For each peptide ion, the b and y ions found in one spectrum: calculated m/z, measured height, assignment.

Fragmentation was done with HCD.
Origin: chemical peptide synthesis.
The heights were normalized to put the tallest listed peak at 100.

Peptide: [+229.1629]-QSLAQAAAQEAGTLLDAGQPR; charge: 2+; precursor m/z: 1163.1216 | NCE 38
175.119 | 4 y1 / 272.172 | 15 y2 / 358.229 | 33 b1 / 400.230 | 2 y3 / 445.261 | 34 b2 / 457.252 | 6 y4 /
528.289 | 100 y5 / 558.345 | 31 b3 / 629.382 | 32 b4 / 643.316 | 8 y6 / 756.400 | 5 y7 / 757.441 | 35 b5 /
828.478 | 24 b6 / 869.484 | 3 y8 / 899.515 | 18 b7 / 970.532 | 13 y9 / 1027.553 | 6 y10 / 1098.590 | 17 y11 /
1227.633 | 10 y12 / 1298.690 | 3 b11 / 1355.691 | 4 y13 / 1426.729 | 7 y14 / 1456.759 | 1 b13 / 1497.766 | 7 y15 /
1568.803 | 6 y16 / 1696.861 | 3 y17 / 1767.898 | 4 y18 / 1797.954 | 1 b16

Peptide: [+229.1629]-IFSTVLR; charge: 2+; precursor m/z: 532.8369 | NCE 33
175.119 | 100 y1 / 343.254 | 38 b1 / 678.402 | 25 b4 / 722.420 | 25 y6 / 777.471 | 38 b5 / 890.555 | 12 b6

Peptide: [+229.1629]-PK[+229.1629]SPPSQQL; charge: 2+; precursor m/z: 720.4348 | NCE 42
132.102 | 15 y1 / 260.160 | 11 y2 / 388.219 | 4 y3 / 434.786 | 15 b4²⁺ / 483.313 | 4 b5²⁺ / 526.829 | 87 b6²⁺ /
572.304 | 13 y5 / 590.858 | 86 b7²⁺ / 654.887 | 30 b8²⁺ / 669.357 | 100 y6 / 684.481 | 68 b2 / 756.389 | 6 y7 /
771.513 | 75 b3 / 868.566 | 3 b4 / 1052.651 | 20 b6 / 1180.709 | 17 b7

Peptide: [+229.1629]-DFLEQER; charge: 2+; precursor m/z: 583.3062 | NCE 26
175.119 | 97 y1 / 304.162 | 3 y2 / 345.197 | 62 b1 / 432.220 | 65 y3 / 492.266 | 18 b2 / 561.263 | 7 y4 /
605.350 | 53 b3 / 674.347 | 10 y5 / 734.392 | 100 b4 / 821.415 | 77 y6 / 862.451 | 42 b5 / 991.493 | 90 b6

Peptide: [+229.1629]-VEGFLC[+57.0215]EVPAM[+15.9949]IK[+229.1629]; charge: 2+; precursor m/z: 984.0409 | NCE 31
329.239 | 63 b1 / 376.276 | 75 y1 / 458.281 | 64 b2 / 489.360 | 30 y2 / 515.303 | 22 b3 / 636.395 | 10 y3 /
662.371 | 52 b4 / 707.432 | 3 y4 / 775.455 | 48 b5 / 804.485 | 100 y5 / 903.553 | 16 y6 / 935.486 | 18 b6 /
1032.596 | 7 y7 / 1064.528 | 67 b7 / 1163.597 | 93 b8 / 1192.627 | 12 y8 / 1305.711 | 6 y9 / 1331.687 | 9 b10 /
1478.722 | 3 b11 / 1591.806 | 3 b12 / 1638.843 | 3 y12

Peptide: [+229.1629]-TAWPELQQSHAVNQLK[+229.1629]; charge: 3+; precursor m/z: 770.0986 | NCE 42
331.218 | 23 b1 / 376.276 | 53 y1 / 402.255 | 63 b2 / 489.360 | 27 y2 / 519.817 | 1 y7²⁺ / 588.334 | 100 b3 /
617.418 | 13 y3 / 685.387 | 3 b4 / 704.365 | 3 b10²⁺ / 731.461 | 29 y4 / 739.883 | 3 b11²⁺ / 814.430 | 65 b5 /
830.530 | 20 y5 / 846.439 | 1 b13²⁺ / 860.981 | 1 y13²⁺ / 901.567 | 19 y6 / 927.514 | 24 b6 / 1038.626 | 5 y7 /
1055.572 | 15 b7 / 1125.658 | 3 y8 / 1183.631 | 6 b8 / 1270.663 | 6 b9 / 1381.775 | 2 y10

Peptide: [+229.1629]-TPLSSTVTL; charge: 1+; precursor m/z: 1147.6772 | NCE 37
233.150 | 6 y2 / 331.218 | 100 b1 / 428.271 | 3 b2 / 541.355 | 30 b3 / 628.387 | 30 b4 / 715.419 | 25 b5 /
816.466 | 31 b6 / 817.467 | 3 y8 / 915.535 | 11 b7 / 1016.583 | 4 b8

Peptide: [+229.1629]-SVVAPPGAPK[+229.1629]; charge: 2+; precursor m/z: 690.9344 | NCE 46
317.202 | 93 b1 / 349.724 | 2 y5²⁺ / 376.276 | 17 y1 / 398.250 | 12 y6²⁺ / 416.271 | 100 b2 / 473.328 | 98 y2 /
515.339 | 71 b3 / 544.366 | 10 y3 / 586.376 | 28 b4 / 601.387 | 15 y4 / 683.429 | 1 b5 / 698.440 | 33 y5 /
795.493 | 20 y6 / 866.530 | 1 y7

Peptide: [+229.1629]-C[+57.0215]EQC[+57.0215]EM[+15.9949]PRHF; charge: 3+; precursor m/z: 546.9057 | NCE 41
166.086 | 25 y1 / 278.653 | 11 y4²⁺ / 303.145 | 36 y2 / 352.171 | 2 y5²⁺ / 390.201 | 83 b1 / 459.246 | 9 y3 /
519.243 | 100 b2 / 556.299 | 82 y4 / 647.302 | 69 b3 / 668.786 | 5 b8²⁺ / 703.334 | 8 y5 / 807.333 | 15 b4 /
832.377 | 5 y6 / 936.375 | 14 b5 / 992.408 | 3 y7

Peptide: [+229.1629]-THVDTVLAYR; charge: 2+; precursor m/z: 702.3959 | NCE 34
175.119 | 67 y1 / 331.218 | 51 b1 / 338.182 | 8 y2 / 392.214 | 31 b5²⁺ / 409.219 | 12 y3 / 441.748 | 39 b6²⁺ /
468.277 | 30 b2 / 498.290 | 29 b7²⁺ / 522.303 | 8 y4 / 533.808 | 11 b8²⁺ / 537.291 | 14 y9²⁺ / 567.345 | 23 b3 /
621.372 | 7 y5 / 682.372 | 72 b4 / 722.420 | 100 y6 / 783.420 | 19 b5 / 837.446 | 40 y7 / 882.488 | 22 b6 /
936.515 | 34 y8 / 995.572 | 25 b7 / 1066.609 | 17 b8 / 1073.574 | 52 y9 / 1229.673 | 10 b9

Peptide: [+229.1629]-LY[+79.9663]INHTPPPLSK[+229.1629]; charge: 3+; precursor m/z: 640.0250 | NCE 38
337.226 | 25 y4²⁺ / 343.254 | 14 b1 / 376.276 | 12 y1 / 385.752 | 100 y5²⁺ / 434.279 | 47 y6²⁺ / 463.308 | 25 y2 /
475.739 | 18 b5²⁺ / 526.262 | 10 b6²⁺ / 574.789 | 3 b7²⁺ / 576.392 | 13 y3 / 586.284 | 10 b2 / 671.842 | 1 b9²⁺ /
673.445 | 53 y4 / 699.368 | 8 b3 / 770.497 | 41 y5 / 813.411 | 25 b4 / 867.550 | 27 y6 / 950.470 | 10 b5 /
968.598 | 1 y7 / 1051.517 | 3 b6